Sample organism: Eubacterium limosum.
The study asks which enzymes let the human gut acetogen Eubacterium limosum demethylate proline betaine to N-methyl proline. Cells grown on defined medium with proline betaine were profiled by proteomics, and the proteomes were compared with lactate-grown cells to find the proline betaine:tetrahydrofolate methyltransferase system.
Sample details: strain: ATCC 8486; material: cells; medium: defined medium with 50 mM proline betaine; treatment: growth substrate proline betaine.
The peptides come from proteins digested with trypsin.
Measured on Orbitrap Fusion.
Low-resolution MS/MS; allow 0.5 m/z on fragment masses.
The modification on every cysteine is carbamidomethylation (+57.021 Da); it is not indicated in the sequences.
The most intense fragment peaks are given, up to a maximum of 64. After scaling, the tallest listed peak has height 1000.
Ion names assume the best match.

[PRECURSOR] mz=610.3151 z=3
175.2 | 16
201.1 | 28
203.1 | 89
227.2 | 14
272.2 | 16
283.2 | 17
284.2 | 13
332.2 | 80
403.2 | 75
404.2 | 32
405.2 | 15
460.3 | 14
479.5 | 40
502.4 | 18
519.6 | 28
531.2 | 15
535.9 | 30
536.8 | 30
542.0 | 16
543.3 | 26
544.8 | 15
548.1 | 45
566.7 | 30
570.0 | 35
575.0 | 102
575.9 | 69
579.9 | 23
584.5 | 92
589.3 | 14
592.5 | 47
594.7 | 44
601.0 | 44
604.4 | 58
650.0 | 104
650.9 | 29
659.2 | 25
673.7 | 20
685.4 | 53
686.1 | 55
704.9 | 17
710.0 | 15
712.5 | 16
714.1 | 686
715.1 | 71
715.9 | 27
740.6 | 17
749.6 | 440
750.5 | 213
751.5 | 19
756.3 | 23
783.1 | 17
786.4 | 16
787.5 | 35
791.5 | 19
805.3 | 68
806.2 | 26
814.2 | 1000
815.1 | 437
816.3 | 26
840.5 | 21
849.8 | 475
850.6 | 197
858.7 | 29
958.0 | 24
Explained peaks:
787.5,y7
479.5,y9 2+ +VA
535.9,y10 2+ +L
592.5,y11 2+ +I
650.0,y12 2+ +D
685.4,y13 2+ +A
714.1,y14 2+ +G
749.6,y15 2+ +A
814.2,y16 2+ +E
849.8,y17 2+ +A
203.1,b2 +MA
403.2,b4 +EA
Best match: MAEAGADILVAHMGLTTK
Certainty: confident
Could also be: none found
Elemental formula: C78H133N21O25S2; Monoisotopic mass: 1827.9223 Da; Mass error: +0.6 ppm; Matched intensity: 56%; From protein: Phosphoenolpyruvate hydrolase family protein (B2M23_05605, A0AAC9QSX3); Neutral mass: 1827.923 Da